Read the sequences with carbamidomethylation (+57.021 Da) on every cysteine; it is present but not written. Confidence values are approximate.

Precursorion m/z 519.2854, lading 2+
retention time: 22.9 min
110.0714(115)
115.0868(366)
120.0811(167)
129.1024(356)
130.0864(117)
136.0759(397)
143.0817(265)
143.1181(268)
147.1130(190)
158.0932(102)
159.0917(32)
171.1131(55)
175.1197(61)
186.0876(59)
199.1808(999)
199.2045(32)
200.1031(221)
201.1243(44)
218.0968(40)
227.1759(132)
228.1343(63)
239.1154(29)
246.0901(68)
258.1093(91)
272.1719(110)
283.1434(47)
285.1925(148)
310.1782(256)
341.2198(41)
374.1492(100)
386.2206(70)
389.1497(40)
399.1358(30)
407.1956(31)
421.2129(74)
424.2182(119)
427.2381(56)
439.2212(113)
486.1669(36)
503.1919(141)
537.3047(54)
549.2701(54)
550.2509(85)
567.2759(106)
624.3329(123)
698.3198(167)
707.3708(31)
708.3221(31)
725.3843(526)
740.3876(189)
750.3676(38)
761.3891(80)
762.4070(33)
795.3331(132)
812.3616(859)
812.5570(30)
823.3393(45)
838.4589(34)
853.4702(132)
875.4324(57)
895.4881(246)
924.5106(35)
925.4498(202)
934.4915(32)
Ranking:
1. AAGITSLNYK, near certain
Mods: none
Molecular formula: C46H76N12O15
Precursor mass error: +0.9 ppm
Matched intensity: 37%
Neutral mass: 1036.556 Da
Residues the ladder does not order: none
Identified fragments: {"115.0868": "a2+", "129.1024": "y1-H2O+", "130.0864": "y1-NH3+", "136.0759": "imm. Y", "143.0817": "b2+", "147.1130": "y1+", "200.1031": "b3+", "310.1782": "y2+", "407.1956": "y3-NH3+", "424.2182": "y3+", "537.3047": "y4+", "624.3329": "y5+", "707.3708": "y6-H2O+", "725.3843": "y6+", "838.4589": "y7+", "895.4881": "y8+"}
Likely co-fragmented peptide: LINMQEYK/2 at m/z 519.77, with b2+ 227.1759, b3+ 341.2198, y3+ 439.2212, y4+ 567.2759, y5+ 698.3198, y6+ 812.3616, y7+ 925.4498

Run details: Sample conditions: organism: Plasmodium falciparum; strain: NF54; extract: streptavidin pull-down of biotinylated proteins; method: nanoLC-MS/MS Orbitrap Exploris 480 DDA positive mode. Digestion of the proteins employed trypsin. How were the ions fragmented? By HCD.